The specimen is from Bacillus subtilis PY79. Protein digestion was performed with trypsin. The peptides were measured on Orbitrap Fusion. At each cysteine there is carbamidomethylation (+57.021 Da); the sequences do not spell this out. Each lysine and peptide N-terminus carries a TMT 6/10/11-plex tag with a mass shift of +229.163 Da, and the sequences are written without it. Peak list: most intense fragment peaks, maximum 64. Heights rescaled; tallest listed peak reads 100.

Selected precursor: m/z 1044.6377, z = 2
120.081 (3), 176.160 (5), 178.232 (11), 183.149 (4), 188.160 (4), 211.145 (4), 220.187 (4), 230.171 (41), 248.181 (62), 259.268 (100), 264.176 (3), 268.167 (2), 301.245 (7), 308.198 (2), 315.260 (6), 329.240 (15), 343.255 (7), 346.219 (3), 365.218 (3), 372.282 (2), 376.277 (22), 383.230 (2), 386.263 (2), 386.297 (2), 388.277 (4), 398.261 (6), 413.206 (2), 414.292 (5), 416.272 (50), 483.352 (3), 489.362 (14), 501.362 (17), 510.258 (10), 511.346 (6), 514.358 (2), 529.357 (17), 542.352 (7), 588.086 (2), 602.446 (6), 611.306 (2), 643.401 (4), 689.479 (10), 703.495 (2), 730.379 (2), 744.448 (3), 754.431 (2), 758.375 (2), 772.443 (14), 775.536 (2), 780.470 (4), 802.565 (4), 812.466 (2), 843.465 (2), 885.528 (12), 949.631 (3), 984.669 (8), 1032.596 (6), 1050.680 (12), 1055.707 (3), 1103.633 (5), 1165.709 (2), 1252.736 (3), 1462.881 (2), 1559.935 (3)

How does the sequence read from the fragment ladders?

For the precursor at m/z 1044.6377 in charge state 2+, the neutral mass is 2087.261 Da.

y ladder as read from the C-terminus, with water plus a proton (19.018) as the base:
y1 376.277: +357.259 = K(+229.16)
y2 489.362: +113.085 = L/I
y3 602.446: +113.084 = L/I
y4 689.479: +87.033 = S
y5 802.565: +113.086 = L/I
y6 949.631: +147.066 = F
y7 1050.680: +101.049 = T
y8 1165.709: +115.029 = possibly D
y9 1252.736: +87.027 = S
y11 1462.881: +210.145 = maybe L/I + P; order not shown
y12 1559.935: +97.054 = P
From the last y ion to the whole peptide (MH+): 528.33 = maybe L/I + W, after taking off the terminal +229.16; order not shown

b fragments, read from the N-terminus, starting with one proton (1.007):
b1 329.240: +328.233 = V with the terminal +229.16
b2 416.272: +87.032 = S
b3 529.357: +113.085 = L/I

Combined: VSLP[210.145]S[115.029]TFLSLLK. These steps give only the mass of each gap. Any L could be I.

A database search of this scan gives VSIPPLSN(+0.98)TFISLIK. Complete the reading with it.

210.145 = PL (calculated 210.137)
115.029 = N(+0.98) (calculated 115.027)
Total: 2087.265 Da calculated, 2087.261 Da from the precursor.

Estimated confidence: near certain, 99%
Labelled peaks:
mz,ion
376.277,y1
489.362,y2
602.446,y3
689.479,y4
802.565,y5
949.631,y6
1050.680,y7
1165.709,y8
1252.736,y9
1462.881,y11
1559.935,y12
780.470,y12^2
329.240,b1
416.272,b2
529.357,b3
398.261,b2-18
511.346,b3-18
301.245,a1
388.277,a2
501.362,a3
308.198,int IPP
413.206,int PLSN(+0.98)
510.258,int PPLSN(+0.98)
611.306,int PPLSN(+0.98)T
120.081,F immonium
230.171,intact tag